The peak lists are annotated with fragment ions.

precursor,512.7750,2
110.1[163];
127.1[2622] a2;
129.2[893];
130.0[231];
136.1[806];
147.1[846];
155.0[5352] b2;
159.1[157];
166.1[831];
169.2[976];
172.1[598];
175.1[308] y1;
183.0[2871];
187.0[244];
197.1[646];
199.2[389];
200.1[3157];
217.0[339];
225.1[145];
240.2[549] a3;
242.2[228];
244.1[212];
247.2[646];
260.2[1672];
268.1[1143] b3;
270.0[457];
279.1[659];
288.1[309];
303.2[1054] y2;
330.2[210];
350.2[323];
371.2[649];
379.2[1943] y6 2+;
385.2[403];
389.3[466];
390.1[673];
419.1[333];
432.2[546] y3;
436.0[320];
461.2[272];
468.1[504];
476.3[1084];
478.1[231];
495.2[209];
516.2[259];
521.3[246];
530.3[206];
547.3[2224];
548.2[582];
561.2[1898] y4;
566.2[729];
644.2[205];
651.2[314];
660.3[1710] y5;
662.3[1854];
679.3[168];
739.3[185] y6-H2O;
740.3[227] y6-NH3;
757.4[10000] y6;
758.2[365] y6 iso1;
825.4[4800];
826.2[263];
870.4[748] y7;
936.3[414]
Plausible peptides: {"GPLPVEEQR": 0.99}
Calculated monoisotopic mass: 1023.5349 Da | Precursor mass error: +0.5 ppm | Bond coverage: 7 of 8 | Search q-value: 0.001 | Measured neutral mass: 1023.535 Da

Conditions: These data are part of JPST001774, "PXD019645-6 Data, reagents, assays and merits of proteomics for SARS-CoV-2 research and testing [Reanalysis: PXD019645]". The proteins underwent trypsin digestion. The data come from Orbitrap Fusion Lumos. Fragment masses are of low resolution, good to about 0.5 m/z.